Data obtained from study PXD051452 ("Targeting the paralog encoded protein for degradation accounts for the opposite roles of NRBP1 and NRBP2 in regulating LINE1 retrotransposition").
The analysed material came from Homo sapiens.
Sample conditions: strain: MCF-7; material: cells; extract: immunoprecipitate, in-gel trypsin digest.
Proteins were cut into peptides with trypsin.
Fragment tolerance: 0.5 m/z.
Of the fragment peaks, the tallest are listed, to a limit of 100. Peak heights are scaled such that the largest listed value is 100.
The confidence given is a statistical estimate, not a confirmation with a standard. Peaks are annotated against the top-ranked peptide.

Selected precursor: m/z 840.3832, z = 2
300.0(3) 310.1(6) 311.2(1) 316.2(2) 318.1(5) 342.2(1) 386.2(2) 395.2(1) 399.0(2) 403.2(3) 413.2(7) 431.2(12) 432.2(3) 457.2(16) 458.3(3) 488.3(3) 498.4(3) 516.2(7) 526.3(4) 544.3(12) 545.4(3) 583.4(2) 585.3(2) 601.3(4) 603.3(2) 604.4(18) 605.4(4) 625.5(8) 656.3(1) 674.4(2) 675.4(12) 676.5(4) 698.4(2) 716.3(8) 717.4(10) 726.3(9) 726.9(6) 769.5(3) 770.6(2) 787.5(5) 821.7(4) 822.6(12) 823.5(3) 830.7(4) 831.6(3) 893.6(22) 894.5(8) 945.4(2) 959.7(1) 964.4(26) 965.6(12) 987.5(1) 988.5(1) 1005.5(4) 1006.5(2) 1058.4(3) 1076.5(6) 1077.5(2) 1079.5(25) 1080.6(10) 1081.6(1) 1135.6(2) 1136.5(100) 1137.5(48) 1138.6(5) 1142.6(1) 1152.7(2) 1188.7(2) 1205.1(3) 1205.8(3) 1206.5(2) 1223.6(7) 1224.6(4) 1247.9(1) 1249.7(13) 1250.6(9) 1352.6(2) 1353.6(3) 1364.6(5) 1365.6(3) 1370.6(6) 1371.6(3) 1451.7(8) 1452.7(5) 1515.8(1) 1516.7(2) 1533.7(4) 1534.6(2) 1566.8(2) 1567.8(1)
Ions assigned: y2 at 310.1; y3 at 457.2; y4 at 604.4; y5 at 675.4; y6 at 893.6; y7 at 964.4; y8 at 1079.5; y9 at 1136.5; y10 at 1249.7; y10++ at 625.5; y11 at 1364.6; y12 at 1451.7; y12++ at 726.3; y13 at 1566.8; b3 at 316.2; b4 at 431.2; b5 at 544.3; b6 at 601.3; b7 at 716.3; b8 at 787.5; b9 at 1005.5; b10 at 1076.5; b11 at 1223.6; b12 at 1370.6; b13 at 1533.7; y12-H2O++ at 717.4; b4-H2O at 413.2; b5-H2O at 526.3; b8-H2O at 769.5; b10-H2O at 1058.4; b12-H2O at 1352.6; a4 at 403.2; a5 at 516.2; b4 13C at 432.2; y3 13C at 458.3; b5 13C at 545.4; y4 13C at 605.4; y5 13C at 676.5; y6 13C at 894.5; y7 13C at 965.6; b9 13C at 1006.5; b10 13C at 1077.5; y8 13C at 1080.6; y9 13C at 1137.5; b11 13C at 1224.6; y10 13C at 1250.6; y11 13C at 1365.6; b12 13C at 1371.6; y12 13C at 1452.7; b13 13C at 1534.6; y13 13C at 1567.8
Peptide: IDSDLGDAW[Dioxidation]AFFYK
How sure: highly likely
Competing matches: none close
Monoisotopic mass: 1678.7515 Da
Precursor error: +0.2 ppm
Bond coverage: 13 of 13
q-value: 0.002
Species: Homo sapiens
Stretches of unproven order: none